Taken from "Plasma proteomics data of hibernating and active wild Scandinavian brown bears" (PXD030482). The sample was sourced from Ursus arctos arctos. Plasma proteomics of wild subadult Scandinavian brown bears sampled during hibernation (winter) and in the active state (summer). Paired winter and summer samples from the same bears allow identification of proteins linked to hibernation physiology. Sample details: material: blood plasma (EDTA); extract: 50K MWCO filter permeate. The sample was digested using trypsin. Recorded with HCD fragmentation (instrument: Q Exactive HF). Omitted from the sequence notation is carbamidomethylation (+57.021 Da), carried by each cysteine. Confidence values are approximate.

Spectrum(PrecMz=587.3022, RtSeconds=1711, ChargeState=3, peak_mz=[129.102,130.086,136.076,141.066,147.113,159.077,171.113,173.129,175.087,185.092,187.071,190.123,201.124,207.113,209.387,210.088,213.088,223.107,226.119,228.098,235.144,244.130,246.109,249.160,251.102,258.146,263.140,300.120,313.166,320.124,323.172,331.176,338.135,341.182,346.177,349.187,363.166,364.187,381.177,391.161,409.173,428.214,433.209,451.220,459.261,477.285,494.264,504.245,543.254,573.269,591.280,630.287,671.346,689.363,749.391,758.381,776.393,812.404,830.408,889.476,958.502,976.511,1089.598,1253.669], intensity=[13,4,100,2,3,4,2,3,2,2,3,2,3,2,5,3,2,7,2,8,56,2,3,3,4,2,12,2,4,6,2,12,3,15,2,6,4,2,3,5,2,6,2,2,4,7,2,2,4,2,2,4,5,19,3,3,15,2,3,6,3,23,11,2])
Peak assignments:
- y(1), 147.113
- y(2), 349.187
- y(3), 477.285
- y(5), 689.363
- y(6), 776.393
- y(7), 889.476
- y(8), 976.511
- y(9), 1089.598
- y(13)²⁺, 749.391
- b(2), 263.140
- y(1)-H2O, 129.102
- y(1)-NH3, 130.086
- y(2)-H2O, 331.176
- y(5)-H2O, 671.346
- y(6)-H2O, 758.381
- y(8)-H2O, 958.502
- a(2), 235.144
- int(AS-H2O), 141.066
- int(AS), 159.077
- int(VA), 171.113
- int(LS-CO), 173.129
- int(SP), 185.092
- int(LS), 201.124
- int(PD), 213.088
- int(SY-CO), 223.107
- int(ASS-H2O), 228.098
- int(DK), 244.130
- int(ASS), 246.109
- int(SY), 251.102
- int(VAS), 258.146
- int(SPD), 300.120
- int(SSY-H2O), 320.124
- int(SSY), 338.135
- int(PDK), 341.182
- int(SYL-H2O), 346.177
- int(SYL), 364.187
- int(ASSY), 409.173
- int(SPDK), 428.214
- int(SSYL), 451.220
- int(PDKW(+15.99)), 543.254
- Y immonium, 136.076
Candidate sequences:
* YVASSYLSLSPDKW(+15.99)K | 90%
Modifications: oxidation on W14
Molecular formula: C82H122N18O25
Mass error: +1.1 ppm
Matched intensity: 86%
Bond coverage: 9 of 14
Precursor neutral mass: 1758.885 Da
Residues the ladder does not order: Y1-V2, A3-Y6, P11-D12